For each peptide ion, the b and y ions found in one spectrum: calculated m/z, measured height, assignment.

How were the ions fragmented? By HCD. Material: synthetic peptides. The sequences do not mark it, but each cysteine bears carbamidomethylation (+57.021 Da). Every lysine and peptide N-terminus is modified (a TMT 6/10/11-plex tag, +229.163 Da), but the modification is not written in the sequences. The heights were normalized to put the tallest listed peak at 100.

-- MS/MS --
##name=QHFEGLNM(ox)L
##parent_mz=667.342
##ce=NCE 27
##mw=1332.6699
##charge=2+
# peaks
279.137 : 23.0% "y(2)";
358.229 : 5.0% "b(1)";
386.203 : 3.0% "b(4)^2+";
393.180 : 21.0% "y(3)";
414.714 : 12.0% "b(5)^2+";
471.256 : 12.0% "b(6)^2+";
495.288 : 13.0% "b(2)";
506.264 : 2.0% "y(4)";
528.277 : 81.0% "b(7)^2+";
563.286 : 5.0% "y(5)";
601.795 : 100.0% "b(8)^2+";
642.356 : 12.0% "b(3)";
692.328 : 3.0% "y(6)";
771.399 : 17.0% "b(4)";
828.420 : 7.0% "b(5)";
839.397 : 2.0% "y(7)";
941.504 : 21.0% "b(6)";
1055.547 : 14.0% "b(7)"

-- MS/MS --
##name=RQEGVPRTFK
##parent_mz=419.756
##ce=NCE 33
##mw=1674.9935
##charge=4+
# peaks
193.639 : 14.0% "b(1)^2+";
257.669 : 5.0% "b(2)^2+";
262.176 : 4.0% "y(2)^2+";
293.187 : 3.0% "y(5)^3+";
322.190 : 15.0% "b(3)^2+";
350.701 : 11.0% "b(4)^2+";
351.544 : 22.0% "b(7)^3+";
376.276 : 100.0% "y(1)";
400.235 : 48.0% "b(5)^2+";
439.276 : 94.0% "y(5)^2+";
517.321 : 56.0% "y(7)^2+";
523.344 : 32.0% "y(2)";
581.843 : 14.0% "y(8)^2+";
624.392 : 17.0% "y(3)";
645.872 : 10.0% "y(9)^2+"

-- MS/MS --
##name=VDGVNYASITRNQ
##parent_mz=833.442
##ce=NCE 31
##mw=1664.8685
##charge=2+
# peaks
147.076 : 3.0% "y(1)";
261.119 : 10.0% "y(2)";
329.239 : 35.0% "b(1)";
417.220 : 4.0% "y(3)";
444.266 : 100.0% "b(2)";
501.287 : 11.0% "b(3)";
518.268 : 12.0% "y(4)";
600.355 : 18.0% "b(4)";
631.352 : 3.0% "y(5)";
703.385 : 22.0% "b(11)^2+";
714.398 : 23.0% "b(5)";
718.384 : 7.0% "y(6)";
760.407 : 25.0% "b(12)^2+";
789.421 : 11.0% "y(7)";
877.462 : 12.0% "b(6)";
948.499 : 17.0% "b(7)";
952.485 : 8.0% "y(8)";
1035.531 : 14.0% "b(8)";
1066.528 : 15.0% "y(9)";
1148.615 : 8.0% "b(9)";
1165.596 : 4.0% "y(10)";
1222.617 : 51.0% "y(11)";
1249.663 : 4.0% "b(10)";
1337.644 : 20.0% "y(12)"

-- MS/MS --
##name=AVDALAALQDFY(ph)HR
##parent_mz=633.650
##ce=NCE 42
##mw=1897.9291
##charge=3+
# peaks
175.119 : 31.0% "y(1)";
301.207 : 10.0% "b(1)";
312.178 : 10.0% "y(2)";
351.642 : 4.0% "y(4)^2+";
400.276 : 8.0% "b(2)";
515.303 : 63.0% "b(3)";
555.208 : 10.0% "y(3)";
586.340 : 100.0% "b(4)";
699.424 : 64.0% "b(5)";
702.276 : 26.0% "y(4)";
770.461 : 36.0% "b(6)";
817.303 : 23.0% "y(5)";
841.498 : 20.0% "b(7)";
1058.446 : 5.0% "y(7)";
1129.483 : 3.0% "y(8)";
1200.520 : 2.0% "y(9)"

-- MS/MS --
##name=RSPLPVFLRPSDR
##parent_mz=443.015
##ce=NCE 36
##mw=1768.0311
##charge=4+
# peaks
175.119 : 51.0% "y(1)";
193.639 : 23.0% "b(1)^2+";
237.155 : 14.0% "b(2)^2+";
237.619 : 7.0% "y(4)^2+";
285.682 : 3.0% "b(3)^2+";
290.146 : 2.0% "y(2)";
315.670 : 1.0% "y(5)^2+";
342.224 : 25.0% "b(4)^2+";
362.873 : 7.0% "y(9)^3+";
372.212 : 3.0% "y(6)^2+";
377.178 : 6.0% "y(3)";
386.271 : 2.0% "b(1)";
390.750 : 18.0% "b(5)^2+";
432.610 : 10.0% "b(9)^3+";
440.284 : 36.0% "b(6)^2+";
445.746 : 16.0% "y(7)^2+";
473.303 : 1.0% "b(2)";
474.231 : 52.0% "y(4)";
493.971 : 2.0% "b(11)^3+";
495.280 : 18.0% "y(8)^2+";
513.819 : 30.0% "b(7)^2+";
532.314 : 22.0% "b(12)^3+";
543.806 : 100.0% "y(9)^2+";
570.356 : 8.0% "b(3)";
600.348 : 5.0% "y(10)^2+";
648.875 : 20.0% "y(11)^2+";
683.440 : 5.0% "b(4)";
692.391 : 5.0% "y(12)^2+";
879.561 : 4.0% "b(6)";
1026.630 : 3.0% "b(7)"